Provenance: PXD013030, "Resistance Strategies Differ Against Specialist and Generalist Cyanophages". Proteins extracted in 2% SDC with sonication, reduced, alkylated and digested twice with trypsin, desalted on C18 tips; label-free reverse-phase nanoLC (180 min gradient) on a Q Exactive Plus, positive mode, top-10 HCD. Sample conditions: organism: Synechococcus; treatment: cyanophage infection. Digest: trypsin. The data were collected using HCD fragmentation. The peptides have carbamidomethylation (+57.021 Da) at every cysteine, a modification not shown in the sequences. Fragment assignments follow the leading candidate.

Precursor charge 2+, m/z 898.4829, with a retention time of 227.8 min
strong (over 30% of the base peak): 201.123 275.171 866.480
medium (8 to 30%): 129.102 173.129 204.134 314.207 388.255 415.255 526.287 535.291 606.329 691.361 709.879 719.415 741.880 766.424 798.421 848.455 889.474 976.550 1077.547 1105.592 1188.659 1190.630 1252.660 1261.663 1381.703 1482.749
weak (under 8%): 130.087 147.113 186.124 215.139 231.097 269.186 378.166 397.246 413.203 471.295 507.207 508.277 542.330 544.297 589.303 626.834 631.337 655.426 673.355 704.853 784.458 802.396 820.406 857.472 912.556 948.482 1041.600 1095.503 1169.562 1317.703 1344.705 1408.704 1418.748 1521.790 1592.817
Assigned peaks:
129.102 → y1-H2O+
130.087 → y1-NH3+
147.113 → y1+
173.129 → a2+
186.124 → y2-H2O+
201.123 → b2+
204.134 → y2+
215.139 → int IT
231.097 → int TE
275.171 → y3+
314.207 → b3+
378.166 → int TEF
388.255 → y4+
397.246 → b4-H2O+
415.255 → b4+
471.295 → y5-CH4SO+
507.207 → int TEFE
526.287 → b5-H2O+
535.291 → y5+
542.330 → y6-CH4SO+
544.297 → b5+
589.303 → y6-NH3+
606.329 → y6+
626.834 → y11++
631.337 → b11++
673.355 → b6-H2O+
691.361 → b6+
704.853 → b12++
709.879 → y13-CH4SO++
719.415 → y7+
741.880 → y13++
766.424 → y14-CH4SO++
784.458 → y8-CH4SO+
798.421 → y14++
802.396 → b7-H2O+
820.406 → b7+
848.455 → y8+
866.480 → prec-CH4SO++
889.474 → prec-H2O++
912.556 → y9-CH4SO+
976.550 → y9+
1041.600 → y10-CH4SO+
1077.547 → b9+
1105.592 → y10+
1188.659 → y11-CH4SO+
1190.630 → b10+
1252.660 → y11+
1261.663 → b11+
1317.703 → y12-CH4SO+
1344.705 → b12-CH4SO+
1381.703 → y12+
1408.704 → b12+
1418.748 → y13-CH4SO+
1482.749 → y13+
1521.790 → b13+
1592.817 → b14+
Proposed peptides:
1. SLITEFEKELAM[+15.9949]IAGK, probability 0.99
Mass error: +4.2 ppm; Intensity explained: 95%; Cleavages seen: 14 of 15; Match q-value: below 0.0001; Neutral mass: 1794.951 Da; Order not shown by the fragments: S1-L2